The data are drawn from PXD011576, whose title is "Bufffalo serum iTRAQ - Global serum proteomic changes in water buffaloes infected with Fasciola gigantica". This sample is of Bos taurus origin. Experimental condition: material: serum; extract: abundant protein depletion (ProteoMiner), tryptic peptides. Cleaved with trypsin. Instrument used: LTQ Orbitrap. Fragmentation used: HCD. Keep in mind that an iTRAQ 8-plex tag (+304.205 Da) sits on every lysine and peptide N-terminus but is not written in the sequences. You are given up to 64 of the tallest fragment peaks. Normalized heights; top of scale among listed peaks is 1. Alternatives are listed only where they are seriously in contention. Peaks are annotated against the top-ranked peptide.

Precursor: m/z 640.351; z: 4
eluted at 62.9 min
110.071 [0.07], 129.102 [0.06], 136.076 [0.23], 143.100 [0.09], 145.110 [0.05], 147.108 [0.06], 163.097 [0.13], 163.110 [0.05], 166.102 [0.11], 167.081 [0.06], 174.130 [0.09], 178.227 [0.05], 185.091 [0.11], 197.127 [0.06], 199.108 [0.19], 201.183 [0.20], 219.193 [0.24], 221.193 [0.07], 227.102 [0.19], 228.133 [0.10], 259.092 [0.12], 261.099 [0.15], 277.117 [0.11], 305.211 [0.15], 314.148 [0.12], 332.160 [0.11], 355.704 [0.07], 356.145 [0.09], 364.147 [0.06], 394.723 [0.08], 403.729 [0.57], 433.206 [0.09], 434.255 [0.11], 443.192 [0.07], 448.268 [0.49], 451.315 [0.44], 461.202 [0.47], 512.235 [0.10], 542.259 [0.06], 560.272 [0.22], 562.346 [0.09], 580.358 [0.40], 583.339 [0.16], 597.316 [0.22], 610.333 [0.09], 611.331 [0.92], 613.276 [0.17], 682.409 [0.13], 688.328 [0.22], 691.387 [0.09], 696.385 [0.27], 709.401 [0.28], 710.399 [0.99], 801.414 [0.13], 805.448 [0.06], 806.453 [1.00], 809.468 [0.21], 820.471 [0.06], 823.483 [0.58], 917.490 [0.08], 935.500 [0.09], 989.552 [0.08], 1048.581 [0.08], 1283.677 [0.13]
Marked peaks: 806.453 y4, 710.399 b3, 611.331 b2, 823.483 b4, 403.729 y4²⁺, 448.268 b1, 461.202 PSFE internal, 451.315 y1, 580.358 y2, 709.401 y3, 136.076 imm. Y, 560.272 PSFEV internal, 688.328 PSFEVQ internal, 227.102 EP internal, 199.108 EP-CO internal, 583.339 a2, 305.211 whole tag, 1283.677 b8, 682.409 a3, 259.092 EE internal, 314.148 PSF-H2O internal, 185.091 PS internal, 277.117 FE internal, 332.160 PSF internal, 228.133 VQ internal, 935.500 y5, 356.145 EPE internal, 691.387 y3-H2O, 562.346 y2-H2O, 989.552 b6-H2O, 394.723 y4-H2O²⁺, 1048.581 y6, 917.490 y5-H2O, 167.081 PS-H2O internal, 364.147 SFE internal
Top candidate: E[+14.0157]YVLPSFEVQLEPEEK
Reliability: highly likely, 90%
Also possible: none
Elemental formula: C104[13C]14H184N24[15N]2O36; Monoisotopic mass: 2557.3777 Da; Explained intensity: 74%; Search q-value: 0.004; Species: Bos taurus; Measured neutral mass: 2557.375 Da